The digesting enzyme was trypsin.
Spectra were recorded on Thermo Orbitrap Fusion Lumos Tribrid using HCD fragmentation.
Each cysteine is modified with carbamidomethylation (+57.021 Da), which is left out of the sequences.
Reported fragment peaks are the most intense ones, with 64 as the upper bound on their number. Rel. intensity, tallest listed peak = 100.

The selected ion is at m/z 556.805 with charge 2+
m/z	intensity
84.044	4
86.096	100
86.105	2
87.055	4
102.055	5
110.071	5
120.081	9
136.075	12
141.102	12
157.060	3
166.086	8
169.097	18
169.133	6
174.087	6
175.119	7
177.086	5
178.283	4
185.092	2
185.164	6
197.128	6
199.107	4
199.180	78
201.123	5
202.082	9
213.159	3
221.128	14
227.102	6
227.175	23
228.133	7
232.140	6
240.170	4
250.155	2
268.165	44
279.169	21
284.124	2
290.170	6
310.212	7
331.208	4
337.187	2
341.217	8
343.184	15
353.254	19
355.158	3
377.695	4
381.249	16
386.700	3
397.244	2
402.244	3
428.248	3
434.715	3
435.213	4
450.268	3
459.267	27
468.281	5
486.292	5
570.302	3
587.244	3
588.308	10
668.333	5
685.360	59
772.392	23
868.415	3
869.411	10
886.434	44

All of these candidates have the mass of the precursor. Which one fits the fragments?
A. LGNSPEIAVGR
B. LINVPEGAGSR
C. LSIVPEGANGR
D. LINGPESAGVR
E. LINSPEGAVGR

LINSPEGAVGR, labeled E.

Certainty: 99%
Peak identities: y(1) +R 175.119; y(2) +G 232.140; y(3) +V 331.208; y(4) +A 402.244; y(5) +G 459.267; y(6) +E 588.308; y(7) +P 685.360; y(7)++ 343.184; y(8) +S 772.392; y(8)++ 386.700; y(9) +N 886.434; b(2) +LI 227.175; b(3) +N 341.217; b(4) +S 428.248; y(6)-H2O 570.302; y(7)-NH3 668.333; y(8)-H2O++ 377.695; y(9)-NH3 869.411; y(9)-H2O++ 434.715; y(9)-NH3++ 435.213; a(2) 199.180; int NS-CO 174.087; int SP 185.092; int PE-CO 199.107; int NS 202.082; int PE 227.102; int IN 228.133; int PEG 284.124; int PEGA 355.158; imm(E-H2O) 84.044; imm(L/I) 86.096; imm(N) 87.055; imm(E) 102.055